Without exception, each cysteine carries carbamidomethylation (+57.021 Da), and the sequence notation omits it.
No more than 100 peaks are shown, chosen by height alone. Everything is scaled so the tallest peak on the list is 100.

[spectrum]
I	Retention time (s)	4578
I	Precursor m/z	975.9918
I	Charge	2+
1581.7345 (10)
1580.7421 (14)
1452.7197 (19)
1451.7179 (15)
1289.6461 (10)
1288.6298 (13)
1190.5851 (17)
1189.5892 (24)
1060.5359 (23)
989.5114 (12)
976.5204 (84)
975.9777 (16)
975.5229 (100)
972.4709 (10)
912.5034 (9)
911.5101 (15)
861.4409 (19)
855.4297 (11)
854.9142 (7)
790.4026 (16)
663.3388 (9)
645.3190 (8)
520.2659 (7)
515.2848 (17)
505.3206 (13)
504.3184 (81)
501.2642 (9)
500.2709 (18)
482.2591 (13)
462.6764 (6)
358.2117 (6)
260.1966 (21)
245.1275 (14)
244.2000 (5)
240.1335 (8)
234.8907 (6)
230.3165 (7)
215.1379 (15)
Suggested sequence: EIKEYVEAQAGNDPFLK (99%)
Calculated mass: 1949.9735 Da | Error: -2.3 ppm | Matched intensity: 56% | Cleavages seen: 11 of 16 | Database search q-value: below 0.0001 | Protein's organism: Homo sapiens
Fragment assignments:
260.1966  y2
504.3184  y4
790.4026  y7
861.4409  y8
989.5114  y9
1060.5359  y10
1189.5892  y11
1288.6298  y12
1451.7179  y13
1580.7421  y14
854.9142  y15^2
500.2709  b4
663.3388  b5
972.4709  y9-NH3
482.2591  b4-H2O
645.3190  b5-H2O
215.1379  a2
245.1275  internal PF
358.2117  internal PFL
505.3206  y4 M+1
1190.5851  y11 M+1
1452.7197  y13 M+1
1581.7345  y14 M+1

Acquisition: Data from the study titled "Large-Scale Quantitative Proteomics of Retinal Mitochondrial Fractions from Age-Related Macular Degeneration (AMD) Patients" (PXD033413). Sample origin: Homo sapiens. Sample conditions: material: retinal pigment epithelium, organelle-enriched fraction; clinical group: early AMD (Minnesota Grading System stage 2). Protease for the digest: trypsin. The instrument was Orbitrap Fusion Lumos.